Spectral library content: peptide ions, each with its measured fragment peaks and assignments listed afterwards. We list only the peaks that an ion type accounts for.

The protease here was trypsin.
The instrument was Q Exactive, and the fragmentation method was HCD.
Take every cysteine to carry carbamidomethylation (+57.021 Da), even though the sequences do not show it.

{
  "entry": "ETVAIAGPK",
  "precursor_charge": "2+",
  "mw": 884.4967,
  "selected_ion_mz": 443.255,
  "masses": [127.086, 129.102, 130.086, 143.117, 147.113, 155.082, 157.133, 171.112, 173.128, 183.113, 185.128, 201.123, 203.102, 213.087, 226.155, 231.096, 244.166, 283.176, 284.159, 301.187, 312.155, 372.224, 383.190, 485.309, 556.345, 655.413],
  "heights": [7, 59, 20, 9, 30, 6, 10, 6, 10, 4, 9, 6, 9, 15, 13, 5, 44, 4, 7, 48, 23, 80, 13, 41, 100, 35],
  "annotation": ["GP-CO internal", "y1-H2O", "y1-NH3", "VA-CO internal", "y1", "GP internal", "AI-CO internal", "VA internal", "TV-CO internal", "TV-H2O internal", "AI internal", "TV internal", "a2", "b2-H2O", "y2-H2O", "b2", "y2", "y3-H2O", "y3-NH3", "y3", "b3-H2O", "y4", "b4-H2O", "y5", "y6", "y7"]
}
Probability: 99%

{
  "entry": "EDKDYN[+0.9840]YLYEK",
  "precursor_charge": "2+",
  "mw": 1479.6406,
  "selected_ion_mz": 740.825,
  "masses": [129.102, 130.086, 136.076, 147.113, 217.082, 258.145, 276.156, 394.123, 439.219, 470.187, 552.299, 715.366, 830.379, 993.439, 1108.490],
  "heights": [100, 20, 35, 39, 8, 21, 7, 10, 19, 13, 9, 9, 7, 10, 16],
  "annotation": ["y1-H2O", "y1-NH3", "immonium Y", "y1", "a2", "y2-H2O", "y2", "DYN[+0.9840] internal", "y3", "b4-H2O", "y4", "y5", "y6", "y7", "y8"]
}
Probability: 98%

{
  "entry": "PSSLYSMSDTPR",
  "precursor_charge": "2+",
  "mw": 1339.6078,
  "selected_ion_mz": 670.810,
  "masses": [136.076, 157.097, 167.081, 173.129, 175.119, 183.113, 185.092, 201.124, 254.113, 255.145, 272.125, 272.171, 357.214, 367.198, 373.222, 385.208, 575.289, 706.322, 793.350, 956.412, 1069.505, 1156.536, 1243.576],
  "heights": [100, 18, 17, 10, 9, 6, 20, 9, 36, 11, 27, 12, 10, 9, 24, 10, 15, 10, 46, 50, 17, 23, 26],
  "annotation": ["immonium Y", "a2", "b2-H2O", "SL-CO internal", "y1", "SL-H2O internal", "b2", "SL internal", "b3-H2O", "y2-NH3", "b3", "y2", "a4", "b4-H2O", "y3", "b4", "y5", "y6", "y7", "y8", "y9", "y10", "y11"]
}
Probability: 99%